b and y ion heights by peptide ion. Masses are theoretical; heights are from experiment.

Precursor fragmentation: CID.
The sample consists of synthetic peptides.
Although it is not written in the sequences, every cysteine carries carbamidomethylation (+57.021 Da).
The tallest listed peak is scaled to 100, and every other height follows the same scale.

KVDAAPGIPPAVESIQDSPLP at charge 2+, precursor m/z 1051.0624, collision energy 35
326.2074=1.0 = y3
343.1976=0.6 = b3
413.2395=1.4 = y4
414.2347=1.0 = b4
485.2718=6.9 = b5
509.2900=0.3 = b11++
528.2664=0.6 = y5
582.3246=0.6 = b6
623.3455=0.2 = b13++
639.3461=1.0 = b7
656.3250=1.1 = y6
666.8615=0.5 = b14++
723.4036=0.7 = b15++
752.4301=89.6 = b8
769.4091=1.0 = y7
787.4329=1.0 = b16++
844.9464=0.7 = b17++
849.4828=3.7 = b9
856.4411=1.7 = y8
888.4623=4.2 = b18++
936.9887=3.1 = b19++
946.5356=1.6 = b10
985.4836=3.3 = y9
993.5308=33.2 = b20++
1017.5728=3.6 = b11
1084.5521=1.6 = y10
1116.6411=4.3 = b12
1155.5892=0.5 = y11
1245.6837=3.2 = b13
1252.6420=3.1 = y12
1332.7158=1.8 = b14
1349.6947=100.0 = y13
1445.7998=3.5 = b15
1462.7788=0.8 = y14
1519.8003=0.5 = y15
1573.8584=1.6 = b16
1616.8530=12.7 = y16
1687.8901=1.5 = y17
1688.8854=2.9 = b17
1758.9272=1.2 = y18
1775.9174=5.1 = b18
1873.9542=0.5 = y19
1973.0226=0.1 = y20

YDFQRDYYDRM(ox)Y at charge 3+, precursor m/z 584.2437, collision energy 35
182.0812=1.1 = y1
243.1125=0.2 = y3++
279.0975=11.9 = b2
300.6259=0.4 = y4++
329.1166=0.4 = y2
355.6665=1.3 = b5++
382.1576=4.3 = y5++
413.1799=3.0 = b6++
426.1660=1.3 = b3
463.6893=2.1 = y6++
485.2177=5.5 = y3
494.7116=9.6 = b7++
521.2028=0.3 = y7++
554.2245=1.3 = b4
576.2433=0.6 = b8++
599.2533=5.8 = y8++
600.2446=17.6 = y4
633.7567=1.1 = b9++
663.2826=8.9 = y9++
710.3256=1.5 = b5
711.8073=1.2 = b10++
736.8168=100.0 = y10++
763.3079=15.3 = y5
785.3250=6.0 = b11++
794.3303=16.1 = y11++
825.3526=3.1 = b6
926.3713=2.2 = y6
988.4159=3.8 = b7
1041.3982=0.6 = y7
1151.4792=0.1 = b8
1197.4994=0.1 = y8
1266.5062=0.1 = b9

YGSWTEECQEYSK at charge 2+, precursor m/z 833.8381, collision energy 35
234.1448=1.4 = y2
308.1241=4.3 = b3
397.2082=23.6 = y3
472.1949=0.9 = y7++
494.2034=4.2 = b4
526.2507=14.0 = y4
536.7162=0.1 = y8++
587.2401=4.0 = y9++
595.2511=4.7 = b5
654.3093=11.5 = y5
680.2797=18.9 = y10++
723.7957=26.4 = y11++
724.2937=26.4 = b6
752.3065=5.7 = y12++
814.3400=39.2 = y6
853.3363=4.9 = b7
943.3826=55.0 = y7
1013.3669=3.2 = b8
1072.4252=68.5 = y8
1141.4255=7.5 = b9
1173.4729=100.0 = y9
1270.4681=20.2 = b10
1359.5521=15.0 = y10
1433.5314=16.3 = b11
1446.5842=3.8 = y11
1503.6056=4.5 = y12
1520.5635=8.0 = b12

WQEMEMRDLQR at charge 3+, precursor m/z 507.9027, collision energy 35
152.0924=0.1 = y2++
175.1190=1.7 = y1
266.1479=0.6 = y4++
303.1775=1.4 = y2
315.1452=13.6 = b2
344.1985=3.9 = y5++
409.7187=43.2 = y6++
416.2616=4.6 = y3
444.1878=5.2 = b3
474.2400=18.7 = y7++
531.2885=2.5 = y4
539.7603=19.9 = y8++
553.7233=2.1 = b8++
575.2283=1.3 = b4
604.2816=100.0 = y9++
610.2654=1.3 = b9++
668.3109=28.7 = y10++
687.3896=7.8 = y5
704.2708=4.2 = b5
818.4301=1.1 = y6
835.3113=0.1 = b6
947.4727=0.5 = y7
991.4124=0.1 = b7
1078.5132=0.1 = y8

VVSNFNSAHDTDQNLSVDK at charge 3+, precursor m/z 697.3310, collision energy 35
199.1441=18.2 = b2
262.1397=7.4 = y2
281.1658=0.5 = y5++
286.1761=6.1 = b3
338.1872=1.4 = y6++
361.2082=4.8 = y3
400.2191=4.1 = b4
402.2165=3.5 = y7++
448.2402=27.6 = y4
478.7329=4.0 = b9++
536.2463=7.1 = b10++
547.2875=12.0 = b5
561.3243=7.6 = y5
586.7702=2.0 = b11++
636.2968=26.7 = y11++
644.2836=20.1 = b12++
661.3304=6.7 = b6
671.8153=15.6 = y12++
675.3672=13.3 = y6
715.3313=28.8 = y13++
748.3624=2.6 = b7
765.3344=4.3 = b14++
772.3528=100.0 = y14++
803.4258=20.9 = y7
819.3995=1.8 = b8
821.8764=16.1 = b15++
845.8870=88.1 = y15++
865.3925=4.9 = b16++
902.9084=79.9 = y16++
918.4527=10.6 = y8
956.4584=1.9 = b9
972.4401=10.9 = b18++
995.9587=67.6 = y18++
1019.5004=8.7 = y9
1134.5273=12.2 = y10
1172.5331=0.6 = b11
1271.5862=4.5 = y11
1287.5601=2.2 = b12
1415.6187=0.4 = b13
1429.6554=1.1 = y13
1529.6615=0.7 = b14

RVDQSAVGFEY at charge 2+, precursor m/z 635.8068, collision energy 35
182.0812=2.3 = y1
256.1768=1.2 = b2
311.1237=18.1 = y2
329.1694=0.2 = b6++
371.2037=2.2 = b3
378.7036=0.7 = b7++
407.2143=3.4 = b8++
458.1922=6.4 = y3
480.7485=26.8 = b9++
499.2623=7.1 = b4
515.2136=37.5 = y4
545.2698=77.4 = b10++
586.2944=4.7 = b5
614.2820=25.2 = y5
657.3315=31.1 = b6
685.3192=4.1 = y6
756.3999=100.0 = b7
772.3512=3.5 = y7
813.4213=22.1 = b8
900.4098=1.1 = y8
960.4897=61.0 = b9
1015.4367=1.2 = y9
1089.5323=19.3 = b10
1114.5051=0.1 = y10

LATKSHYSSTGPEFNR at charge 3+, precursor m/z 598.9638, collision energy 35
175.1190=1.6 = y1
185.1284=8.4 = b2
207.6392=1.2 = b4++
251.1552=2.0 = b5++
283.1401=7.0 = y4++
286.1761=5.5 = b3
289.1619=3.0 = y2
319.6847=1.4 = b6++
331.6665=33.4 = y5++
360.1772=12.7 = y6++
401.2163=22.2 = b7++
410.7010=7.2 = y7++
414.2711=2.4 = b4
436.2303=33.6 = y3
444.7323=46.9 = b8++
454.2170=9.8 = y8++
488.2484=13.2 = b9++
501.3031=11.4 = b5
538.7722=35.8 = b10++
565.2729=25.5 = y4
567.2829=68.5 = b11++
579.2647=23.4 = y10++
615.8093=1.5 = b12++
638.3621=30.5 = b6
647.7942=1.4 = y11++
662.3256=100.0 = y5
680.3306=12.5 = b13++
691.3102=21.4 = y12++
719.3471=88.8 = y6
753.8648=6.8 = b14++
755.3577=17.1 = y13++
801.4254=10.4 = b7
805.8815=92.4 = y14++
810.8863=8.6 = b15++
820.3948=32.2 = y7
841.4001=29.1 = y15++
888.4574=6.8 = b8
907.4268=38.3 = y8
975.4894=5.1 = b9
994.4589=34.1 = y9
1076.5371=4.3 = b10
1133.5586=7.1 = b11
1157.5222=3.7 = y10
1294.5811=0.2 = y11

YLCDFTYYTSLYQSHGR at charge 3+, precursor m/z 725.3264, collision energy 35
232.1404=0.3 = y2
277.1547=4.1 = b2
369.1993=0.5 = y3
374.1803=0.4 = y6++
430.7223=0.2 = y7++
437.1853=2.9 = b3
456.2314=1.4 = y4
474.2383=0.4 = y8++
524.7621=0.9 = y9++
552.2123=1.2 = b4
584.2899=1.5 = y5
606.2938=1.7 = y10++
687.8255=1.9 = y11++
699.2807=1.0 = b5
738.3493=4.5 = y12++
747.3533=2.7 = y6
800.3284=0.3 = b6
811.8835=9.0 = y13++
860.4373=1.4 = y7
869.3970=22.2 = y14++
947.4694=1.1 = y8
949.4124=100.0 = y15++
963.3917=0.6 = b7
971.9194=0.2 = b15++
1000.4302=0.2 = b16++
1005.9543=5.3 = y16++
1048.5171=1.0 = y9
1126.4550=0.2 = b8
1211.5803=0.8 = y10
1227.5027=0.1 = b9
1314.5347=0.1 = b10
1374.6437=0.2 = y11
1427.6188=0.1 = b11
1475.6914=0.1 = y12
1622.7598=0.1 = y13
1718.7407=0.1 = b13